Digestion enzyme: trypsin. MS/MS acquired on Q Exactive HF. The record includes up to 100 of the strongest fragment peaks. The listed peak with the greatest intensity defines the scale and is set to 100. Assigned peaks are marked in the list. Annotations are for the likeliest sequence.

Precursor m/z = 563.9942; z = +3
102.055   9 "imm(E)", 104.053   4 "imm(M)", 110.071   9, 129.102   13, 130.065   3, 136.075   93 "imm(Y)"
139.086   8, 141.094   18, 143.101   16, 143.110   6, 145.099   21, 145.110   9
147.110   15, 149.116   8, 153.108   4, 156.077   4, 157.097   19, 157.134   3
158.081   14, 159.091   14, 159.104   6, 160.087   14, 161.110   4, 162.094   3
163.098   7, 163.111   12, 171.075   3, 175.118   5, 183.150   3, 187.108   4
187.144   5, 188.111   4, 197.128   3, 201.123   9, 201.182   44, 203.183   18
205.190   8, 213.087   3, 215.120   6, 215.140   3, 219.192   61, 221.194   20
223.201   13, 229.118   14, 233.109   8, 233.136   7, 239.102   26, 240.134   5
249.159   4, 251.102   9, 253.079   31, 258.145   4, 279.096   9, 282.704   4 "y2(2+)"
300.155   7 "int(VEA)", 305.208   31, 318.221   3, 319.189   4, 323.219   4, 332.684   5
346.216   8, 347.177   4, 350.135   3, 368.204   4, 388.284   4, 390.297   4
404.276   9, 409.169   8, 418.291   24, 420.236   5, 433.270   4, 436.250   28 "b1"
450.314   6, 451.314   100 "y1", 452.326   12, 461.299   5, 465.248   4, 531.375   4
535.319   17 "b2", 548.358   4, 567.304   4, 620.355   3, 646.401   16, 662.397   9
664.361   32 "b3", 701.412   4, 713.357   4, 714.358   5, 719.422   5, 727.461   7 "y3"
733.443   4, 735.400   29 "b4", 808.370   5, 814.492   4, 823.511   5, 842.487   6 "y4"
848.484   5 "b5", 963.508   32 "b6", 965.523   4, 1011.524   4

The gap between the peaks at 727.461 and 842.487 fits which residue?
A difference of 115.026 is observed; it matches aspartate (D), residue mass 115.027.

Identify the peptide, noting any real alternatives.
[+304.2054]-MVEALDYLK[+304.2054]
Chance of being right: 99%

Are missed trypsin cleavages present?
Count: 0.

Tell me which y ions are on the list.
y1, y2, y3 and y4.

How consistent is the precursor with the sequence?
The calculated m/z equals 563.9950; accordingly, the error equals -1.5 ppm.

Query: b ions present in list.
b1, b2, b3, b4, b5 and b6.